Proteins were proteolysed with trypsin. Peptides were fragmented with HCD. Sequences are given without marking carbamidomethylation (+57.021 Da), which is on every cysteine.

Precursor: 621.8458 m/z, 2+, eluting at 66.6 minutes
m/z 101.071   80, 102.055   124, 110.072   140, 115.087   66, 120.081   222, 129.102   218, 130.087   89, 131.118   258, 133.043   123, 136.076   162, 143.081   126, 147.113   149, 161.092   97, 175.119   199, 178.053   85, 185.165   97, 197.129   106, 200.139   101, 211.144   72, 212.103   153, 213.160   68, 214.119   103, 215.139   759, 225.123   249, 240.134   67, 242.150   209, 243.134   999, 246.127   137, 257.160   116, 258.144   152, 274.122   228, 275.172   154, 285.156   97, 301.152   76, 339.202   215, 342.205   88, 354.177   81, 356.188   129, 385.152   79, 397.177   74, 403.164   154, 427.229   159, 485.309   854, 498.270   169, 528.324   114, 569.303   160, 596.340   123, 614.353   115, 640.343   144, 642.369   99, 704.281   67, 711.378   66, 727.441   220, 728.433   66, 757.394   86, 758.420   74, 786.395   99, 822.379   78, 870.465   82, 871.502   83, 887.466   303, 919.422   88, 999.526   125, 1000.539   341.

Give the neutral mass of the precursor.
1241.677 Da, calculated as (m/z − 1.00728) × 2.

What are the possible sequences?
IEICLEPLQK 0.90

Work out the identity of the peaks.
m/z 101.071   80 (imm(Q)), 102.055   124 (imm(E)), 110.072   140 (unassigned), 115.087   66 (unassigned), 120.081   222 (unassigned), 129.102   218 (y_1-H2O), 130.087   89 (y_1-NH3), 131.118   258 (unassigned), 133.043   123 (imm(C(cam))), 136.076   162 (unassigned), 143.081   126 (unassigned), 147.113   149 (y_1), 161.092   97 (unassigned), 175.119   199 (unassigned), 178.053   85 (unassigned), 185.165   97 (unassigned), 197.129   106 (unassigned), 200.139   101 (unassigned), 211.144   72 (internal PL), 212.103   153 (unassigned), 213.160   68 (unassigned), 214.119   103 (unassigned), 215.139   759 (a_2), 225.123   249 (b_2-H2O), 240.134   67 (unassigned), 242.150   209 (internal LQ), 243.134   999 (b_2), 246.127   137 (internal IC-CO), 257.160   116 (y_2-H2O), 258.144   152 (y_2-NH3), 274.122   228 (internal IC), 275.172   154 (y_2), 285.156   97 (unassigned), 301.152   76 (unassigned), 339.202   215 (internal PLQ), 342.205   88 (unassigned), 354.177   81 (unassigned), 356.188   129 (unassigned), 385.152   79 (internal EIC-H2O), 397.177   74 (unassigned), 403.164   154 (internal EIC), 427.229   159 (unassigned), 485.309   854 (y_4), 498.270   169 (unassigned), 528.324   114 (unassigned), 569.303   160 (unassigned), 596.340   123 (y_5-H2O), 614.353   115 (y_5), 640.343   144 (unassigned), 642.369   99 (unassigned), 704.281   67 (unassigned), 711.378   66 (unassigned), 727.441   220 (y_6), 728.433   66 (unassigned), 757.394   86 (unassigned), 758.420   74 (unassigned), 786.395   99 (unassigned), 822.379   78 (unassigned), 870.465   82 (unassigned), 871.502   83 (unassigned), 887.466   303 (y_7), 919.422   88 (unassigned), 999.526   125 (unassigned), 1000.539   341 (y_8).

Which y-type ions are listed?
y1, y2, y4, y5, y6, y7 and y8.

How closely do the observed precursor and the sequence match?
The calculated m/z equals 621.8418; accordingly, the error equals +6.5 ppm.

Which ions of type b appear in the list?
b2.

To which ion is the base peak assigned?
Assignment for m/z 243.134: b_2, i.e. the first 2 residues (IE), charge 1+.